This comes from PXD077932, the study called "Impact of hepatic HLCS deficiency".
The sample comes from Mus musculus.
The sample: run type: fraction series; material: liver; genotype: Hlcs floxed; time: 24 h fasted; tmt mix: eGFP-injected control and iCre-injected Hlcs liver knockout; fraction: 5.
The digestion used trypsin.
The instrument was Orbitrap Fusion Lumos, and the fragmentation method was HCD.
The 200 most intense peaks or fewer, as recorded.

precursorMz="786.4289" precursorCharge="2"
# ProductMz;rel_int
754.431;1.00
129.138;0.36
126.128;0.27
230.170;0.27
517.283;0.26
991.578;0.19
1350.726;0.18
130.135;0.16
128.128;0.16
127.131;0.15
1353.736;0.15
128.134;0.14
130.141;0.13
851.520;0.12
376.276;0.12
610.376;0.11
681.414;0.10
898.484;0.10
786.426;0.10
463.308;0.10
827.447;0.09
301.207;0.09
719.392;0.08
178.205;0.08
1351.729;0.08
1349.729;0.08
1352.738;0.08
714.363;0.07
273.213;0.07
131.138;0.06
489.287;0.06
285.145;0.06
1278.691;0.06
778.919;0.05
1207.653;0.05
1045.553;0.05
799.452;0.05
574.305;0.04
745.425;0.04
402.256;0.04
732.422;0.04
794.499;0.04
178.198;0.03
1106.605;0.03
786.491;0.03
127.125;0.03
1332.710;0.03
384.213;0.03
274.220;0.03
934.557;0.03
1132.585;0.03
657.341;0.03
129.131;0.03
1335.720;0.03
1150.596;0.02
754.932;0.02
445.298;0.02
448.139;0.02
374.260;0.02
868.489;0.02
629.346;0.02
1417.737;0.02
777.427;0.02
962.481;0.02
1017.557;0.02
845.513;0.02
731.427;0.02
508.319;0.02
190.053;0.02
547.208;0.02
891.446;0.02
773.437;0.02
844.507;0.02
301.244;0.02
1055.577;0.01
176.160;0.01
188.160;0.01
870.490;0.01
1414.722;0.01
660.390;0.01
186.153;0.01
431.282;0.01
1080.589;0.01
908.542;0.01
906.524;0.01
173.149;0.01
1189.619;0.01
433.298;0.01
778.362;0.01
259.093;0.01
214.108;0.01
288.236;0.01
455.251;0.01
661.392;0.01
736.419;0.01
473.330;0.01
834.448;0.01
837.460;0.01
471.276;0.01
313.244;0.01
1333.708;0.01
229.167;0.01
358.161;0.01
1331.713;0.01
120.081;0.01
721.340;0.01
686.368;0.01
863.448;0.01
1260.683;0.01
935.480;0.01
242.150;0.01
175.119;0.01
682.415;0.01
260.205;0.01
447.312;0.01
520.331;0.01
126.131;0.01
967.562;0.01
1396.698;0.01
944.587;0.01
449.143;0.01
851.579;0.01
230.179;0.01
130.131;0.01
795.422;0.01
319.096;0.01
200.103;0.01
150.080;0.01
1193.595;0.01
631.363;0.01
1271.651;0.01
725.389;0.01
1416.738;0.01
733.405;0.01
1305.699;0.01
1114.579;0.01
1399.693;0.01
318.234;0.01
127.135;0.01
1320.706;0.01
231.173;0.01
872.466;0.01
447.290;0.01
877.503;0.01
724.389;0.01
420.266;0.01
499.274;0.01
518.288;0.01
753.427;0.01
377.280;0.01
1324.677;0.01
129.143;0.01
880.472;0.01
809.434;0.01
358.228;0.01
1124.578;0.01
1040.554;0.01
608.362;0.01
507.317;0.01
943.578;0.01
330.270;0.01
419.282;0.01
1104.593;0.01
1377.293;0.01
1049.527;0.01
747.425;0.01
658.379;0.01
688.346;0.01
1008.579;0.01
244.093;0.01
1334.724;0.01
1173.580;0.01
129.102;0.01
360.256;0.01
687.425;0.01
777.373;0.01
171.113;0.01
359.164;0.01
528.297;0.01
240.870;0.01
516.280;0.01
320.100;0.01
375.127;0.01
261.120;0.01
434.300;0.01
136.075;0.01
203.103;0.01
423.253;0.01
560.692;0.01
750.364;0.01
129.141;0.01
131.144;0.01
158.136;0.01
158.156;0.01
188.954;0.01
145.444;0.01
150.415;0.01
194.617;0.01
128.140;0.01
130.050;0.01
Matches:
1. (+229.16)-ATN(+0.98)GM(+15.99)GLAFSK(+229.16)	99%
Modified residues: a TMT 6/10/11-plex tag on the N-terminus, deamidation on N3, oxidation on M5 and a TMT 6/10/11-plex tag on K11
Error: +0.1 ppm
Share of listed intensity explained: 68%
Protein: Cytochrome P450 2C37 (Cyp2c37, P56654)
Location: 106-116
Species: Mus musculus
Neutral mass: 1570.843 Da
Assigned peaks:
* 120.081 = immonium F
* 126.128 = tag reporter
* 126.131 = tag reporter
* 127.125 = tag reporter
* 127.131 = tag reporter
* 127.135 = tag reporter
* 128.128 = tag reporter
* 128.134 = tag reporter
* 128.140 = tag reporter
* 129.131 = tag reporter
* 129.138 = tag reporter
* 129.141 = tag reporter
* 129.143 = tag reporter
* 130.131 = tag reporter
* 130.135 = tag reporter
* 130.141 = tag reporter
* 131.138 = tag reporter
* 131.144 = tag reporter
* 230.170 = tag ion
* 231.173 = tag ion iso1
* 242.150 = internal GLA
* 273.213 = a1
* 301.207 = b1
* 374.260 = a2
* 376.276 = y1
* 377.280 = y1 iso1
* 402.256 = b2
* 445.298 = y2-18
* 463.308 = y2
* 489.287 = a3
* 499.274 = b3-18
* 517.283 = b3
* 518.288 = b3 iso1
* 528.297 = y8(2+)
* 574.305 = b4
* 610.376 = y3
* 657.341 = b5-64
* 681.414 = y4
* 682.415 = y4 iso1
* 714.363 = b6-64
* 721.340 = b5
* 750.364 = a6
* 754.431 = precursor-64(2+)
* 754.932 = precursor-64(2+) iso1
* 777.427 = precursor-18(2+)
* 778.362 = b6
* 786.426 = precursor(2+)
* 794.499 = y5
* 827.447 = b7-64
* 851.520 = y6
* 863.448 = a7
* 891.446 = b7
* 898.484 = b8-64
* 934.557 = y7-64
* 962.481 = b8
* 991.578 = y8-64
* 1045.553 = b9-64
* 1055.577 = y8
* 1106.605 = y9-64
* 1132.585 = b10-64
* 1207.653 = y10-64
* 1271.651 = y10